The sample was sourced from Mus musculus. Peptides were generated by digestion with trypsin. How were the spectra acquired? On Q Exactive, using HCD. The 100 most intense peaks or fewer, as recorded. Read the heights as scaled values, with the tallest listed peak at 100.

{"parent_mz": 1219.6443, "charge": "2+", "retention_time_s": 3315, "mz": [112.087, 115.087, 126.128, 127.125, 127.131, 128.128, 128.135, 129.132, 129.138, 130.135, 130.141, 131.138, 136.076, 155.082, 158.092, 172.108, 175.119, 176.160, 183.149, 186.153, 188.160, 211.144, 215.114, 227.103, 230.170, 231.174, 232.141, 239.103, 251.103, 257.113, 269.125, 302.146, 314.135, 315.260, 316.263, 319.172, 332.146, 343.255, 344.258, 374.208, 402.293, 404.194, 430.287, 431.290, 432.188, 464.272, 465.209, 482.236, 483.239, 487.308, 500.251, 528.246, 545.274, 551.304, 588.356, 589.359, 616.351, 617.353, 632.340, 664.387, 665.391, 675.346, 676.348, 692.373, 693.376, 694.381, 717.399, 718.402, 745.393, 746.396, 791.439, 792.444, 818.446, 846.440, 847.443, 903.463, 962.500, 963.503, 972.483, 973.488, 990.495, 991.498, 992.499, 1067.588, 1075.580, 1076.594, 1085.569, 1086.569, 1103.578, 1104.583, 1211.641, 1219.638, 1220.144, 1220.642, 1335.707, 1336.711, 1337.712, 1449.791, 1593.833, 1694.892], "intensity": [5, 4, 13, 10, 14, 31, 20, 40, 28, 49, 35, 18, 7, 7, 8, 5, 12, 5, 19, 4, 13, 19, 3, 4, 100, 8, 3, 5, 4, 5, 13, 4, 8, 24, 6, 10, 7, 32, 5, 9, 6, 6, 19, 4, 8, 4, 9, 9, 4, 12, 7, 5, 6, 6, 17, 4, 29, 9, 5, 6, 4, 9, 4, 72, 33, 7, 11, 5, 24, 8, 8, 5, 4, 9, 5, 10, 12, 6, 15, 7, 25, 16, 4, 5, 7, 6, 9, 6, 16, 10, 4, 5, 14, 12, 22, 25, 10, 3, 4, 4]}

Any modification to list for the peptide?
Yes. Mods: a TMT 6/10/11-plex tag on the N-terminus.

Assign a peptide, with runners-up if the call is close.
[TMT6plex]-LSGEETGSLPGNYLVPIYSGR
Certainty: very high, 99%

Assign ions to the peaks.
230.170 whole tag, 692.373 y6, 130.135 reporter, 129.132 reporter, 130.141 reporter, 693.376 y6 M+1, 343.255 b1, 128.128 reporter, 616.351 b4, 129.138 reporter, 990.495 b8, 1336.711 y12 M+1, 745.393 b5, 315.260 a1, 1335.707 y12, 128.135 reporter, 183.149 internal LP-CO, 430.287 b2, 211.144 internal LP, 131.138 reporter, 588.356 a4, 991.498 b8 M+1, 1103.578 b9, 972.483 b8-H2O, 127.131 reporter, 1220.144 parent^2 M+1, 269.125 internal PGN, 126.128 reporter, 962.500 a8, 175.119 y1, 487.308 b3, 1220.642 parent^2 M+2, 717.399 a5, 903.463 b7, 127.125 reporter, 1104.583 b9 M+1, 319.172 y3, 1337.712 y12 M+2, 482.236 y4, 1085.569 b9-H2O, 846.440 b6, 675.346 y6-NH3, 374.208 internal PIY, 617.353 b4 M+1, 465.209 y4-NH3, 791.439 y7, 231.174 whole tag M+1, 158.092 y1-NH3, 746.396 b5 M+1, 432.188 internal PGNY, 1075.580 a9, 155.082 internal PG, 973.488 b8-H2O M+1, 694.381 y6 M+2, 136.076 imm. Y, 963.503 a8 M+1, 1086.569 b9-H2O M+1, 545.274 internal PGNYL, 402.293 a2, 316.263 a1 M+1, 112.087 imm. R-NH3, 1219.638 parent^2, 792.444 y7 M+1, 718.402 a5 M+1, 847.443 b6 M+1, 1067.588 y9, 344.258 b1 M+1, 818.446 a6, 676.348 y6-NH3 M+1, 483.239 y4 M+1, 302.146 y3-NH3, 589.359 a4 M+1, 992.499 b8 M+2, 431.290 b2 M+1, 251.103 internal YS, 215.114 y2-NH3, 232.141 y2

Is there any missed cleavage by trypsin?
Missed cleavages: none.